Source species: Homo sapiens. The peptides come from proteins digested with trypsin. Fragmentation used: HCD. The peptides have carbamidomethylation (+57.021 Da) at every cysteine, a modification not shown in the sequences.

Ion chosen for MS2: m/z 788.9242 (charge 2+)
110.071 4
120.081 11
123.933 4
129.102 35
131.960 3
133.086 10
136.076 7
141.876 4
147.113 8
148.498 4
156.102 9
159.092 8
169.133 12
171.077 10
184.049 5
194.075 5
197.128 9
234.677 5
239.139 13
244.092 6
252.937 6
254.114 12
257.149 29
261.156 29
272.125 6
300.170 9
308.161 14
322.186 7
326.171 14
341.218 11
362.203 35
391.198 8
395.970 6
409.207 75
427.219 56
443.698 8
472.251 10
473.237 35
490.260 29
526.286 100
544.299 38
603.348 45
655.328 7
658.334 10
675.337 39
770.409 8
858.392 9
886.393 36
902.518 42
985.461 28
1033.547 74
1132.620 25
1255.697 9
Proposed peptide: [Acetyl]-LTSTVMLWLQTNK, probability 0.99
Mods: acetylation on the N-terminus
Molecular formula: C71H117N17O21S
Intensity explained: 66%
Bonds covered: 10 of 12
Organism: Homo sapiens
Precursor neutral mass: 1575.834 Da
Residues the ladder does not order: S3-T4, L7-W8
Peak annotations: 147.113 y1+; 261.156 y2+; 362.203 y3+; 490.260 y4+; 603.348 y5+; 902.518 y7+; 1033.547 y8+; 1132.620 y9+; 156.102 b1+; 257.149 b2+; 544.299 b5+; 675.337 b6+; 129.102 y1-H2O+; 472.251 y4-H2O+; 473.237 y4-NH3+; 239.139 b2-H2O+; 326.171 b3-H2O+; 427.219 b4-H2O+; 526.286 b5-H2O+; 770.409 b7-H2O+; 300.170 int LW; 159.092 imm. W